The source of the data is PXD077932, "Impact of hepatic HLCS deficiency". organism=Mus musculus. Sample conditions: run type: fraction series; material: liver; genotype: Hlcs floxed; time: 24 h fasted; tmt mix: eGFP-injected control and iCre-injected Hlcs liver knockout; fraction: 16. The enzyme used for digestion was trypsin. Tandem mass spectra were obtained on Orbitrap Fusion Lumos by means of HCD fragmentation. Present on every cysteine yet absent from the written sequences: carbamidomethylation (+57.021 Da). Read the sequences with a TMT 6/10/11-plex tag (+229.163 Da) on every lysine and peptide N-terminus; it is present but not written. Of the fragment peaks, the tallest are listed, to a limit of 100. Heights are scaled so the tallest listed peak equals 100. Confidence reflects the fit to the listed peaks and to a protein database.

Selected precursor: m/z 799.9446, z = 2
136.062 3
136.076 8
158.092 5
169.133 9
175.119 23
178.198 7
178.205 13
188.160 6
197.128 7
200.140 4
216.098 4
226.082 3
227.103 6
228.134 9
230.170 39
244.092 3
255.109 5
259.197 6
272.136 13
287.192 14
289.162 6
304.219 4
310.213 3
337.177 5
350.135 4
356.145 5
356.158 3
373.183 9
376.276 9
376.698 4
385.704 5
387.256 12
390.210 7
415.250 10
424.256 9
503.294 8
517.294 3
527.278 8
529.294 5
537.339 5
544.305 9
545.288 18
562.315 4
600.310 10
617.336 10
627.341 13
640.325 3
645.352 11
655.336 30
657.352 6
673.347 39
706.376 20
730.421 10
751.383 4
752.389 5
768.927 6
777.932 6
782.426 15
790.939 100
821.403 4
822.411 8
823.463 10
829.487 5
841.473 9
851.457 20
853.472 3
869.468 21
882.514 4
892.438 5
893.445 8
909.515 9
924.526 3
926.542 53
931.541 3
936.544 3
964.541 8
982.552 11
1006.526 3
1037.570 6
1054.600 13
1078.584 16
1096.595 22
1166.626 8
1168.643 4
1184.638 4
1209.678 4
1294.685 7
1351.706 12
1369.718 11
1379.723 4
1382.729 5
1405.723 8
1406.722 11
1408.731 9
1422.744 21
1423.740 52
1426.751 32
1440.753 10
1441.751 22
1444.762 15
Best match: unknown
Measured neutral mass: 1597.875 Da